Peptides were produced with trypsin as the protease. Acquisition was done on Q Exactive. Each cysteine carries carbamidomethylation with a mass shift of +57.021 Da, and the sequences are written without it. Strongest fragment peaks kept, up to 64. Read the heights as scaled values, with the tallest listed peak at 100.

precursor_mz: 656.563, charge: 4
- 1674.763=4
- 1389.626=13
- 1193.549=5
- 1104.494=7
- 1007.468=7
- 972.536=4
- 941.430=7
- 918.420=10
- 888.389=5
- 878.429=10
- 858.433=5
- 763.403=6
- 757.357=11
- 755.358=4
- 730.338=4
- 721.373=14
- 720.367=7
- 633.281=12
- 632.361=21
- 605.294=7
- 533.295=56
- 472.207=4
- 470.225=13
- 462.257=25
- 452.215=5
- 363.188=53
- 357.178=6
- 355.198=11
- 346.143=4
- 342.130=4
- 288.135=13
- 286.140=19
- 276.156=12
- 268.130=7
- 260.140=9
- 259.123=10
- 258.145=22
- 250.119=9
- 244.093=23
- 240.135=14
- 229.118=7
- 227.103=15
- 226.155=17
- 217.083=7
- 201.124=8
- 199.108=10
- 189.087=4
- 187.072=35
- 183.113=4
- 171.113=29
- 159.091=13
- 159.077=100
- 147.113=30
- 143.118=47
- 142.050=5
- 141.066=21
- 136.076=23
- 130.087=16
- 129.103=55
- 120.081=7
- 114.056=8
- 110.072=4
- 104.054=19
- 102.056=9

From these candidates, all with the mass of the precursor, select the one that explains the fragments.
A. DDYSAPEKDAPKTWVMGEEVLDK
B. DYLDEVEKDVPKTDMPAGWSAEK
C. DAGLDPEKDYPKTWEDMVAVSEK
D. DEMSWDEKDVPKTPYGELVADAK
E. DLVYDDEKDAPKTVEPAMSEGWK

C, DAGLDPEKDYPKTWEDMVAVSEK. b and y ions matched to peaks: 1 for A, 2 for B, 16 for C, 1 for D and 3 for E.

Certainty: 99%
Peaks accounted for: 147.11: y_1, 276.16: y_2, 363.19: y_3, 462.26: y_4, 533.30: y_5, 632.36: y_6, 763.40: y_7, 878.43: y_8, 1007.47: y_9, 1193.55: y_10, 187.07: b_2, 244.09: b_3, 357.18: b_4, 472.21: b_5, 941.43: b_9, 1104.49: b_10, 129.10: y_1-H2O, 130.09: y_1-NH3, 258.15: y_2-H2O, 159.08: a_2, 143.12: internal GL-CO, 171.11: internal GL, 189.09: internal SE-CO, 199.11: internal PE-CO, 201.12: internal LD-CO, 217.08: internal SE, 226.16: internal PK, 227.10: internal PE, 229.12: internal LD, 260.14: internal TW-CO, 286.14: internal GLD, 288.14: internal TW, 342.13: internal DPE, 346.14: internal DMV, 355.20: internal PEK, 470.23: internal DPEK, 730.34: internal PEKDYP, 757.36: internal PKTWED, 102.06: imm. E, 104.05: imm. M, 136.08: imm. Y, 159.09: imm. W